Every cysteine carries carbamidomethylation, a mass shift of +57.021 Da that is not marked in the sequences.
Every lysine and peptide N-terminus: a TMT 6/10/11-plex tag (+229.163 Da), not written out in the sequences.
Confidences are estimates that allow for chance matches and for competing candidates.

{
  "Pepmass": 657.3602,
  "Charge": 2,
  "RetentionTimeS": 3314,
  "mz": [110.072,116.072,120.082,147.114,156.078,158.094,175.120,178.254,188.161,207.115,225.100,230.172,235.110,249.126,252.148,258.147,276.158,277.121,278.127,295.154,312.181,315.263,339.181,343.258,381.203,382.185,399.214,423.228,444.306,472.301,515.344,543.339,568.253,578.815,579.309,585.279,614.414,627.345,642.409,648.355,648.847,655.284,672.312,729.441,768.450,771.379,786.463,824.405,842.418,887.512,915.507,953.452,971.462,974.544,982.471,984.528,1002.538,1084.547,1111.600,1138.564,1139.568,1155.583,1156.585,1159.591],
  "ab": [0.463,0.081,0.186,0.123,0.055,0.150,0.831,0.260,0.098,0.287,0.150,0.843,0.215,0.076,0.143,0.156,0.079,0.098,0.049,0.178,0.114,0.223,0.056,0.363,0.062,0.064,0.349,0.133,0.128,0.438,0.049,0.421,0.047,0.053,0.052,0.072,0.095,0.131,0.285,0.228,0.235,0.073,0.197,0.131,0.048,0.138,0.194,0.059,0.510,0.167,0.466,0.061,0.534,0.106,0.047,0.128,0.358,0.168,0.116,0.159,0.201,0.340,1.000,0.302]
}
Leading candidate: LQ[Deamidated]AVSGESHR [confident]
Modified residues: deamidation on Q2
Molecular formula: C52[13C]4H93N16[15N]O19
Theoretical neutral mass: 1312.6938 Da
Precursor error: +9.1 ppm
Intensity explained: 67%
Cleavages seen: 9 of 9
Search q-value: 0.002
Source protein: LUD domain-containing protein (Dhaf_3084, B8G046)
Protein positions: 15-24
Taxon: Desulfitobacterium hafniense
Measured neutral mass: 1312.706 Da
Order not fixed by the main ion series: none
Annotated peaks: 110.072 -> immonium H | 158.094 -> y1-NH3 | 175.120 -> y1 | 225.100 -> SH internal | 230.172 -> intact tag | 258.147 -> AVS internal | 295.154 -> y2-NH3 | 312.181 -> y2 | 315.263 -> a1 | 343.258 -> b1 | 381.203 -> y3-H2O | 382.185 -> y3-NH3 | 399.214 -> y3 | 444.306 -> a2 | 472.301 -> b2 | 515.344 -> a3 | 543.339 -> b3 | 568.253 -> y5-NH3 | 585.279 -> y5 | 614.414 -> a4 | 642.409 -> b4 | 648.355 -> precursor-H2O++ | 648.847 -> precursor-NH3++ | 655.284 -> y6-NH3 | 672.312 -> y6 | 729.441 -> b5 | 768.450 -> b6-H2O | 771.379 -> y7 | 786.463 -> b6 | 824.405 -> y8-H2O | 842.418 -> y8 | 887.512 -> a7 | 915.507 -> b7 | 953.452 -> y9-H2O | 971.462 -> y9 | 974.544 -> a8 | 984.528 -> b8-H2O | 1002.538 -> b8

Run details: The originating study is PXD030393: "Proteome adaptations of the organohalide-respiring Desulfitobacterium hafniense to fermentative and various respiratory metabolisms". Species sampled: Desulfitobacterium hafniense DCB-2. The sample: strain: DCB-2; material: cells; extract: OFF-Gel peptide fraction; fraction: 05. Protein digestion was performed with trypsin. Note that the data were acquired on Orbitrap Fusion Lumos with HCD fragmentation.